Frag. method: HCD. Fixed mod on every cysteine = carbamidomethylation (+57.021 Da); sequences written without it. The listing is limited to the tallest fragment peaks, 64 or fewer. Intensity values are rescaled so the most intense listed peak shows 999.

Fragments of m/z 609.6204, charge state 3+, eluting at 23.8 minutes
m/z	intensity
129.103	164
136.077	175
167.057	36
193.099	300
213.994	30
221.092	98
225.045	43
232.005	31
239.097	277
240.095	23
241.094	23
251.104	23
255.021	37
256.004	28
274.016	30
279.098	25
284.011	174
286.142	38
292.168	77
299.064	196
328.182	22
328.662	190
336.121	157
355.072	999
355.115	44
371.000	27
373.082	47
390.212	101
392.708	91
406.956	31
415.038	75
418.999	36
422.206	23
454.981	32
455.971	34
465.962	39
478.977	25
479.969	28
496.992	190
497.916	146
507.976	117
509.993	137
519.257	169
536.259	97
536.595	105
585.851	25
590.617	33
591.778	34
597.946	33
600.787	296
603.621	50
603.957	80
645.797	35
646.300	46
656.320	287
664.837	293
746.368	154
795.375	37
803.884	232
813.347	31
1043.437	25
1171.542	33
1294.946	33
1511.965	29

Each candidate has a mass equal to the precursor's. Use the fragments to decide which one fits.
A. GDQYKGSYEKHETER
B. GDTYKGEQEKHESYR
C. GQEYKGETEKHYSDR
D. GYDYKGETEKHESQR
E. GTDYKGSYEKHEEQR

D, namely GYDYKGETEKHESQR. Compare the matched b and y ions: 0 for A, 0 for B, 0 for C, 14 for D and 0 for E.

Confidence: high
Ion assignments: 390.212 is y3, 519.257 is y4, 656.320 is y5, 328.662 is y5++, 392.708 is y6++, 600.787 is y10++, 664.837 is y11++, 746.368 is y12++, 497.916 is y12+++, 803.884 is y13++, 536.259 is y13+++, 221.092 is b2, 336.121 is b3, 813.347 is b7, 1043.437 is b9, 1171.542 is b10, 591.778 is y10-H2O++, 795.375 is y13-NH3++, 645.797 is b11-H2O++, 193.099 is a2, 603.621 is precursor-H2O+++, 251.104 is int(YD-CO), 279.098 is int(YD), 292.168 is int(YK), 136.077 is imm Y, 536.595 is y13+++ M+1, 603.957 is precursor-H2O+++ M+1, 646.300 is b11-H2O++ M+1